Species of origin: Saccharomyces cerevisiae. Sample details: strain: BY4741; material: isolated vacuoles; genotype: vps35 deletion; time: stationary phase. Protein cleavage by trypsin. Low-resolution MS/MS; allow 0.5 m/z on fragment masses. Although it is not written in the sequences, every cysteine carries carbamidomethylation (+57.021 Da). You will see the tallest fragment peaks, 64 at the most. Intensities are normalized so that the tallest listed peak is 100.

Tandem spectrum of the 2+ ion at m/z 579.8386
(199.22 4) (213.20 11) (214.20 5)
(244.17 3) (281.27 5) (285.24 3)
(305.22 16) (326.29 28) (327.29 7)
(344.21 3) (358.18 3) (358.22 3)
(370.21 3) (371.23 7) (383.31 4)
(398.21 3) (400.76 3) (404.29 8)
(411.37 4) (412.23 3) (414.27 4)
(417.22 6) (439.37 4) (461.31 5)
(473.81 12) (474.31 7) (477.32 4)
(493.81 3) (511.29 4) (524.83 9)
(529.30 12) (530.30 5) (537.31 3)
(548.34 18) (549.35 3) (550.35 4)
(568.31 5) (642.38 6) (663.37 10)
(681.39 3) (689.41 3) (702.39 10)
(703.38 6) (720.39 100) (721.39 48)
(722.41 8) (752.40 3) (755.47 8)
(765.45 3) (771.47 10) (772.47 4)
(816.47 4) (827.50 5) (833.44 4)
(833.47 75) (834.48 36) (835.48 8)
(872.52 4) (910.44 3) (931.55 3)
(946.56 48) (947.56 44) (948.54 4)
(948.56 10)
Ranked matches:
1) VIILGDSGVGKT (99%)
Mods: none
Chemical formula: C51H91N13O17
Monoisotopic mass: 1157.6656 Da
Mass error: -2.5 ppm
Bond coverage: 8 of 11
Taxon: Saccharomyces cerevisiae
Neutral mass: 1157.663 Da
Peptide ends: one end was not made by the enzyme
Order not shown by the fragments: V1-I2, G10-T12
Labelled peaks: y3 at 305.22 | y4 at 404.29 | y5 at 461.31 | y6 at 548.34 | y7 at 663.37 | y8 at 720.39 | y9 at 833.47 | y9++ at 417.22 | y10 at 946.56 | y10++ at 473.81 | b2 at 213.20 | b3 at 326.29 | b4 at 439.37 | b8 at 755.47 | y8-H2O at 702.39 | y9-NH3 at 816.47 | a4 at 411.37 | y6 isotope at 549.35 | y8 isotope at 721.39 | y9 isotope at 834.48